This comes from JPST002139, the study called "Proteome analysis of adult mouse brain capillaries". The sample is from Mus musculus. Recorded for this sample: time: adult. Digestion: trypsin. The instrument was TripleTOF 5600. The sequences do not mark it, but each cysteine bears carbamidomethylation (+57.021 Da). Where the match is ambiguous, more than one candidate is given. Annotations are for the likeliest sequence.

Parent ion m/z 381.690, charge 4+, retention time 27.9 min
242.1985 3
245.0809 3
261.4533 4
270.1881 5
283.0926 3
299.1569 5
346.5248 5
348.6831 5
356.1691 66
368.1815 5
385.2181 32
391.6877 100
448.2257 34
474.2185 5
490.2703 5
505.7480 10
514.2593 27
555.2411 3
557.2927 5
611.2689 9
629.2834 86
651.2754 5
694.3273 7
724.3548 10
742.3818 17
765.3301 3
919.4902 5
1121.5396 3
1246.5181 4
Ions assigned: a2 at 242.1985, b2 at 270.1881, y7³⁺ at 299.1569, y5²⁺ at 356.1691, b3 at 385.2181, y6²⁺ at 391.6877, y7²⁺ at 448.2257, y3-NH3 at 474.2185, y8²⁺ at 505.7480, b4 at 514.2593, b5-H2O at 611.2689, b5 at 629.2834, b6-H2O at 724.3548, b6 at 742.3818, y6-NH3 at 765.3301
Possible sequences:
#1 RLDEDLAGYCRR	almost certain, 99%
Mods: only the fixed ones; Molecular formula: C62H102N22O21S; Calculated monoisotopic mass: 1522.7311 Da; Matched intensity: 87%; From protein: 2',3'-cyclic-nucleotide 3'-phosphodiesterase (Cnp, P16330); Location: 102-113; Precursor neutral mass: 1522.731 Da